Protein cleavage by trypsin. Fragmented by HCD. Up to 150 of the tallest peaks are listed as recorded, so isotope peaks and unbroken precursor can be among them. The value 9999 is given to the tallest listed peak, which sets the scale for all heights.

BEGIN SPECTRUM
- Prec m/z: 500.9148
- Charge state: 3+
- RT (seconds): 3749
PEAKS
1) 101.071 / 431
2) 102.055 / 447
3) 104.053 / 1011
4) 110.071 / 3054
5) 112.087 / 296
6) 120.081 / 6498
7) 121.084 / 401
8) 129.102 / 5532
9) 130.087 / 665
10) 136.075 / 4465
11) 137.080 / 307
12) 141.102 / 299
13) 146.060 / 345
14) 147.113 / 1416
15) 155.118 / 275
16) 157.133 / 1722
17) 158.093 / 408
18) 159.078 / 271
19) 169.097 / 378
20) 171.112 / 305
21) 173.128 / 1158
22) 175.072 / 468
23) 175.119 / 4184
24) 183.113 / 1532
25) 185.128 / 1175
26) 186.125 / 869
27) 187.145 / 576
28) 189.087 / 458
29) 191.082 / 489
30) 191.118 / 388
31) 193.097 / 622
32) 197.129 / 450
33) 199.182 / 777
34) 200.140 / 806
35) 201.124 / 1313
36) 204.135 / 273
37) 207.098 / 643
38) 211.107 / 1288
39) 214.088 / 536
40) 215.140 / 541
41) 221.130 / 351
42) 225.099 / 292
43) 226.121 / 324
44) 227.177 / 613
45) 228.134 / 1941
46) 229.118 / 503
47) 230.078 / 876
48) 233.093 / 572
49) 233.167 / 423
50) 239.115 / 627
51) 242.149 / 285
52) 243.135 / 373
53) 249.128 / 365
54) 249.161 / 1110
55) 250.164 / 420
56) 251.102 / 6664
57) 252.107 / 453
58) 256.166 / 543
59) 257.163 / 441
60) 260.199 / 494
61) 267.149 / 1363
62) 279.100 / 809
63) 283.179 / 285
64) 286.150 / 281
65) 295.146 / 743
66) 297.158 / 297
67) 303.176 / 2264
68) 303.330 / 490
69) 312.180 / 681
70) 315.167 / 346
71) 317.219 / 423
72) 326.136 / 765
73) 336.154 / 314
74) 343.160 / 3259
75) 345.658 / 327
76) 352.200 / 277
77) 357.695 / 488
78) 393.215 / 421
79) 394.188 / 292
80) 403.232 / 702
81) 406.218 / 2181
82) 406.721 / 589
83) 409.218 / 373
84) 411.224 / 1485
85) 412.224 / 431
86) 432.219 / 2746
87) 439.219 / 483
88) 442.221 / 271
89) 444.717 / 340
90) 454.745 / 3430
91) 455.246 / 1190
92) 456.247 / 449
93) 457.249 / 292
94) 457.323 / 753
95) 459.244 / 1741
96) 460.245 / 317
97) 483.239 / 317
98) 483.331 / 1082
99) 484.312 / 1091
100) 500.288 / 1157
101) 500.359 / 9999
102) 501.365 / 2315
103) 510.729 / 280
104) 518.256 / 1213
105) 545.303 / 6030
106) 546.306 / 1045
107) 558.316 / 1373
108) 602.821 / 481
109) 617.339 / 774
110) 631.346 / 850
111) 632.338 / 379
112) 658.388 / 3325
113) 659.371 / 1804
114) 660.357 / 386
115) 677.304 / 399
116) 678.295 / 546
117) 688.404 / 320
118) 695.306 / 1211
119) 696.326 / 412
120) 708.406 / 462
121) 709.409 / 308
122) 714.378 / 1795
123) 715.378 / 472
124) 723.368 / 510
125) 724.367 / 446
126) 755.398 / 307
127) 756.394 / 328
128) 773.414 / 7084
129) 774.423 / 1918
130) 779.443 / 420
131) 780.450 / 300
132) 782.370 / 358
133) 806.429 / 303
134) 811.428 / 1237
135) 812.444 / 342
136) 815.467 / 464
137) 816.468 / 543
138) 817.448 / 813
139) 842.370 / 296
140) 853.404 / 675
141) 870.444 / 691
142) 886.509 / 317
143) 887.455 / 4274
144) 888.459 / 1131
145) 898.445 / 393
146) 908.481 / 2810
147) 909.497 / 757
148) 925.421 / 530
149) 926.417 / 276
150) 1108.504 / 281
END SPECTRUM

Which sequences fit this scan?
DYEGKPPPVDLDR, 99%

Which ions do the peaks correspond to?
175.12 [y1]; 403.23 [y3]; 518.26 [y4]; 714.38 [y6]; 357.70 [y6(2+)]; 811.43 [y7]; 406.22 [y7(2+)]; 908.48 [y8]; 454.75 [y8(2+)]; 279.10 [b2]; 345.66 [b6(2+)]; 394.19 [b7(2+)]; 158.09 [y1-NH3]; 602.82 [y11-H2O(2+)]; 483.24 [b9-H2O(2+)]; 251.10 [a2]; 283.18 [int. GKP]; 297.16 [int. EGK-H2O]; 315.17 [int. EGK]; 102.06 [Imm-E]; 112.09 [Imm-R-NH3]; 136.08 [Imm-Y]; 137.08 [Imm-Y M+1]; 252.11 [a2 M+1]; 406.72 [y7(2+) M+1]; 455.25 [y8(2+) M+1]; 715.38 [y6 M+1]